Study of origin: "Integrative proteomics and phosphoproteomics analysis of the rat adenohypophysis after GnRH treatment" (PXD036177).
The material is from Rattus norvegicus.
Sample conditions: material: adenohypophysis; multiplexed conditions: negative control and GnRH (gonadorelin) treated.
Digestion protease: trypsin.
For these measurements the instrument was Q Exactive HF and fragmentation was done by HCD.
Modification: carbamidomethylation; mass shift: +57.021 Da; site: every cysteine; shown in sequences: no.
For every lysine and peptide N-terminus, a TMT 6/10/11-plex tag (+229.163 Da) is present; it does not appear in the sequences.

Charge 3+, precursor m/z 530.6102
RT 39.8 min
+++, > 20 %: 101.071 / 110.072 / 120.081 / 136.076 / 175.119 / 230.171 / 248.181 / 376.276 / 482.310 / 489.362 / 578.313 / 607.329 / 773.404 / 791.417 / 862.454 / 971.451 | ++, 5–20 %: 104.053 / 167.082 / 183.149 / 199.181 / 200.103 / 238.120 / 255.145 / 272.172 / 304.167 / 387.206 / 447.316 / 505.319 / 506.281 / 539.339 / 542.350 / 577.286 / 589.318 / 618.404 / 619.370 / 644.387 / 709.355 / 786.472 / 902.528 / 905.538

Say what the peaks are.
  175.119 y1+
  272.172 y2+
  482.310 y4+
  619.370 y5+
  578.313 b3+
  709.355 b4+
  971.451 b6+
  255.145 y2-NH3+
  104.053 imm. M
  110.072 imm. H
  120.081 imm. F
  230.171 intact tag

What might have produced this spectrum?
#1 SFNMFDHPIPR [very high, 99%]

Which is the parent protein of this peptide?
Ubiquitin recognition factor in ER-associated degradation protein 1 (Ufd1, Q9ES53), residues 3 to 13.